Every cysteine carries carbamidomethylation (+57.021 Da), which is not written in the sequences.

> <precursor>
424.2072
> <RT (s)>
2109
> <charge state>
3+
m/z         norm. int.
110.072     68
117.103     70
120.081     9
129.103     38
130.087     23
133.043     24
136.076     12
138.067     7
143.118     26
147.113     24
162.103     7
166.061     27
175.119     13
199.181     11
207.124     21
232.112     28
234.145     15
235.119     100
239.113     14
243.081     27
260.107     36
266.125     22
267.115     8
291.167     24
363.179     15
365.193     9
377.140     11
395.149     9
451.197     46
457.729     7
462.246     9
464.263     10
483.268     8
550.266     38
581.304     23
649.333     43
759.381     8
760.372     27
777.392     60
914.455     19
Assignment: VCPHQVVCGSK, probability 0.99
PTMs: only the fixed ones; Calculated monoisotopic mass: 1269.5958 Da; Precursor error: +3.1 ppm; Matched intensity: 72%; Cleavages seen: 9 of 10; From protein: HMG domain-containing protein 3 (HMGXB3, Q12766); Species: Homo sapiens; Neutral mass: 1269.600 Da
Marked peaks: Imm-H (110.07), y1-H2O (129.10), y1-NH3 (130.09), Imm-C(cam) (133.04), y1 (147.11), internal PH-CO (207.12), a2 (232.11), y2 (234.15), internal PH (235.12), b2 (260.11), internal HQ (266.13), y3 (291.17), internal PHQ (363.18), internal HQV (365.19), internal CPH (395.15), y4 (451.20), y8++ (457.73), internal PHQV (462.25), internal HQVV (464.26), y5 (550.27), y6 (649.33), y7-H2O (759.38), y7-NH3 (760.37), y7 (777.39), y8 (914.46)

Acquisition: Origin (species): Homo sapiens. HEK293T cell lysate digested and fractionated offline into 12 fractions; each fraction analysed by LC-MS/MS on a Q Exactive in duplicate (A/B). Experimental condition: strain: HEK293T; material: cells; method: Q Exactive, data-dependent MS/MS. Enzyme used for proteolysis: trypsin. Fragmentation mode: HCD.